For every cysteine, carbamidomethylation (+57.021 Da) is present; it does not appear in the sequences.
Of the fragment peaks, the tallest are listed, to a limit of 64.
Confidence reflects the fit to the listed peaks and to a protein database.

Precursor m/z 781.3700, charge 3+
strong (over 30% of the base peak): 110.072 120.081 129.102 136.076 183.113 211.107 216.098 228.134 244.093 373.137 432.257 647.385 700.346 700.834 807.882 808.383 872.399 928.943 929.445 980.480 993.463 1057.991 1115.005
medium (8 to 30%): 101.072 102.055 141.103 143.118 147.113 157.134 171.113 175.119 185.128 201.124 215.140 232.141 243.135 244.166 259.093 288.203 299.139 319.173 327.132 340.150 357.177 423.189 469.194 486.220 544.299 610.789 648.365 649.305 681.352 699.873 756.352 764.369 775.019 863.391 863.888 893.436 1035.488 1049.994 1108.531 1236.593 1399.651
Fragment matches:
| m/z | ion |
|---|---|
| 175.119 | y1 |
| 232.141 | y2 |
| 319.173 | y3 |
| 432.257 | y4 |
| 647.385 | y6 |
| 893.436 | y8 |
| 980.480 | y9 |
| 1108.531 | y10 |
| 1236.593 | y11 |
| 1399.651 | y12 |
| 700.346 | y12^2+ |
| 764.369 | y13^2+ |
| 807.882 | y14^2+ |
| 872.399 | y15^2+ |
| 928.943 | y16^2+ |
| 993.463 | y17^2+ |
| 1057.991 | y18^2+ |
| 1115.005 | y19^2+ |
| 228.134 | b2 |
| 357.177 | b3 |
| 486.220 | b4 |
| 863.391 | y15-H2O^2+ |
| 863.888 | y15-NH3^2+ |
| 211.107 | b2-NH3 |
| 340.150 | b3-NH3 |
| 469.194 | b4-NH3 |
| 183.113 | int. LS-H2O |
| 201.124 | int. LS |
| 215.140 | int. EL-CO |
| 216.098 | int. SQ |
| 243.135 | int. EL |
| 244.093 | int. NE |
| 259.093 | int. EE |
| 373.137 | int. NEE |
| 101.072 | Q immonium |
| 102.055 | E immonium |
| 136.076 | Y immonium |
| 808.383 | y14^2+ 13C |
| 929.445 | y16^2+ 13C |
Candidate peptides:
  INEELESQYQQSMDSKLSGR 99%
Mods: none | Error: +1.1 ppm | Bond coverage: 17 of 19 | Protein: Small acidic protein (SMAP, O00193) | Species: Homo sapiens | Measured neutral mass: 2341.088 Da | Residues whose order the peaks leave open: M13-D14, S15-K16

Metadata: Sample organism: Homo sapiens. Conditions of this sample: material: prostate tissue, FFPE radical prostatectomy; method: Super-SILAC spike-in standard, Q Exactive; extract: whole cell protein extract, FASP digest, SAX fractionation. Protein digestion was performed with trypsin. These are HCD spectra.